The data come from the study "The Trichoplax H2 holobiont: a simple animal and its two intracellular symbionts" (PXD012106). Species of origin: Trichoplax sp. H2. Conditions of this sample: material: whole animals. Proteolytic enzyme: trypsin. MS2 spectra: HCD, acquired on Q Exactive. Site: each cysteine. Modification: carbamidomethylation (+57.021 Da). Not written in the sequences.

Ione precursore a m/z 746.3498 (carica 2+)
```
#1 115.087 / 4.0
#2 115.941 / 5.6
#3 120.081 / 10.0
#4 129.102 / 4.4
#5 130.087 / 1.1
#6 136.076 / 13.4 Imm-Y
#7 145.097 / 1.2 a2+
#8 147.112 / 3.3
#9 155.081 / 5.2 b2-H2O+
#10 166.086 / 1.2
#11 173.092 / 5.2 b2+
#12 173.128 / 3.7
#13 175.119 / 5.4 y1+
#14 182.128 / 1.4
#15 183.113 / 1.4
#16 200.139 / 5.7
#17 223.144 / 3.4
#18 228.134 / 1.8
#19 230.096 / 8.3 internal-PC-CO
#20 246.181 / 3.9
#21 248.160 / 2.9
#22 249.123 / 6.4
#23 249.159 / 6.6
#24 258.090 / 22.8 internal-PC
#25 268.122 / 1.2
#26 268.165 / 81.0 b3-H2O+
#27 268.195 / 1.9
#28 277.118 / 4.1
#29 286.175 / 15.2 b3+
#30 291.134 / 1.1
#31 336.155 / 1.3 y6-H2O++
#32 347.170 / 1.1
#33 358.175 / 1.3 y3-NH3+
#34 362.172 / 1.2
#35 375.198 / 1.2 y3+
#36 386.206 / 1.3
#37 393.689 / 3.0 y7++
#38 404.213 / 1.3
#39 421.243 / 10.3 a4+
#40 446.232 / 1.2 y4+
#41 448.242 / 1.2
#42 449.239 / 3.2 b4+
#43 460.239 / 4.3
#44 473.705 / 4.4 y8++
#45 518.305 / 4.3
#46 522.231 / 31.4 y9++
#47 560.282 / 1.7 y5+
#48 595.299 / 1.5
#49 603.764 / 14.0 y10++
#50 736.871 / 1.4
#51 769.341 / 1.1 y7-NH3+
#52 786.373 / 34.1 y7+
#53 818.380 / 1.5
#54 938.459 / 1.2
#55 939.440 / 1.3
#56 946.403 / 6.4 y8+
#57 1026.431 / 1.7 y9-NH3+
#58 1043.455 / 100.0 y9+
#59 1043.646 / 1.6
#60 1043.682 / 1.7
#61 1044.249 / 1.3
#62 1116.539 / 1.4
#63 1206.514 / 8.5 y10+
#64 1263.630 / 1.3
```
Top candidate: ATLYPCPENAAER
Confidence: confident
Modified residues: only the fixed ones | Backbone bonds with an ion: 9 of 12 | Residues the ladder does not order: A1-T2, P7-E8, A11-E12